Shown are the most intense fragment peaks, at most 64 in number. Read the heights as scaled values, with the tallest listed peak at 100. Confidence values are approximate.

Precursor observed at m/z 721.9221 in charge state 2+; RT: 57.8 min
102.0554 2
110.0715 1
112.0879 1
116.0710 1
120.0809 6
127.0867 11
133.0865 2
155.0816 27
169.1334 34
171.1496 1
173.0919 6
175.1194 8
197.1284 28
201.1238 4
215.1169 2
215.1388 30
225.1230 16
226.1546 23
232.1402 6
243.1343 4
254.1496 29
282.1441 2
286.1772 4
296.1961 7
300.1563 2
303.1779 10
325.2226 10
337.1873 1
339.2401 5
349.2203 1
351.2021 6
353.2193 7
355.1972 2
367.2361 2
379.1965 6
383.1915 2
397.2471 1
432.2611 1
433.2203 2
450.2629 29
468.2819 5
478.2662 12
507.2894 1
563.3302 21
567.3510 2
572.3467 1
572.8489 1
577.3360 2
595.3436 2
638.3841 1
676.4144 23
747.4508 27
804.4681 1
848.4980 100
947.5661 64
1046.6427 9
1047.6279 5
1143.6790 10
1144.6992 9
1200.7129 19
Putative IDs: {"ELGPVVTALLFAGR": "high"}
Modifications: none
Monoisotopic mass: 1441.8293 Da
Error: +0.2 ppm
Matched intensity: 84%
Bonds covered: 11 of 13
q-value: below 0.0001
Fragment ions: y1 175.1194, y2 232.1402, y3 303.1779, y5 563.3302, y6 676.4144, y7 747.4508, y8 848.4980, y9 947.5661, y10 1046.6427, y11 1143.6790, y11^2 572.3467, y12 1200.7129, b2 243.1343, b3 300.1563, b6 595.3436, y2-17 215.1169, y4-17 433.2203, b2-18 225.1230, b3-18 282.1441, b4-18 379.1965, b5-18 478.2662, b6-18 577.3360, a1 102.0554, a2 215.1388, a6 567.3510, internal GP-28 127.0867, internal GP 155.0816, internal PV-28 169.1334, internal TA 173.0919, internal PV 197.1284, internal VT 201.1238, internal GPV 254.1496, internal TAL 286.1772, internal PVV 296.1961, internal GPVV 353.2193, internal LGPV 367.2361, internal PVVT 397.2471, internal PVVTA 468.2819, imm. R-17 112.0879, imm. F 120.0809, y11^2 isotope 572.8489

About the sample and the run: For digestion, trypsin was used. Data were collected on Q Exactive.